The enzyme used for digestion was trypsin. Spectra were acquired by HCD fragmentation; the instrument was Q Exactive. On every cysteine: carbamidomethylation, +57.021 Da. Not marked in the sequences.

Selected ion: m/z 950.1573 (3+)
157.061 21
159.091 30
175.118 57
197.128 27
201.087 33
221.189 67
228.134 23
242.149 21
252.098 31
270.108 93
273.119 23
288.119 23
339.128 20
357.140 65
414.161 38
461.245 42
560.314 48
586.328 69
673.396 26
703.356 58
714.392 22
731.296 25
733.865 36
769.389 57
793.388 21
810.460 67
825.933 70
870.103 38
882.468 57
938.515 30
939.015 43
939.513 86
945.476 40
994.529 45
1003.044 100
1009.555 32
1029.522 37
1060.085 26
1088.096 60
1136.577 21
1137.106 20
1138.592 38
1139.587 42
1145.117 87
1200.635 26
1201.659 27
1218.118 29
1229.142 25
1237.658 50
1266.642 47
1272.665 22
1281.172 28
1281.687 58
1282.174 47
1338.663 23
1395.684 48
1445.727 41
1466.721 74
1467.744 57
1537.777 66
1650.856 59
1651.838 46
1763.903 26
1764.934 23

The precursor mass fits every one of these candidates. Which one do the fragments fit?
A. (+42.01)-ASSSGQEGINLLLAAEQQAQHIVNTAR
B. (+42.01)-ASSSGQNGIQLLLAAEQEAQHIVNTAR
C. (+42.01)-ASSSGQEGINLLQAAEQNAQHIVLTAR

Answer: B, (+42.01)-ASSSGQNGIQLLLAAEQEAQHIVNTAR.

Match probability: 99%
Assignments: y1 (175.118) | y4 (461.245) | y5 (560.314) | y6 (673.396) | y7 (810.460) | y8 (938.515) | y9 (1009.555) | y10 (1138.592) | y11 (1266.642) | y12 (1395.684) | y13 (1466.721) | y13++ (733.865) | y14 (1537.777) | y14++ (769.389) | y15 (1650.856) | y15++ (825.933) | y16++ (882.468) | y17++ (939.015) | y18++ (1003.044) | y20++ (1088.096) | y21++ (1145.117) | y23++ (1237.658) | y24++ (1281.172) | b2 (201.087) | b3 (288.119) | b8 (731.296) | y18-NH3++ (994.529) | y22-NH3++ (1200.635) | y23-NH3++ (1229.142) | y24-NH3++ (1272.665) | b3-H2O (270.108) | b4-H2O (357.140) | b5-H2O (414.161) | internal IQ (242.149) | internal SGQ (273.119) | y17++ isotope (939.513) | y10 isotope (1139.587)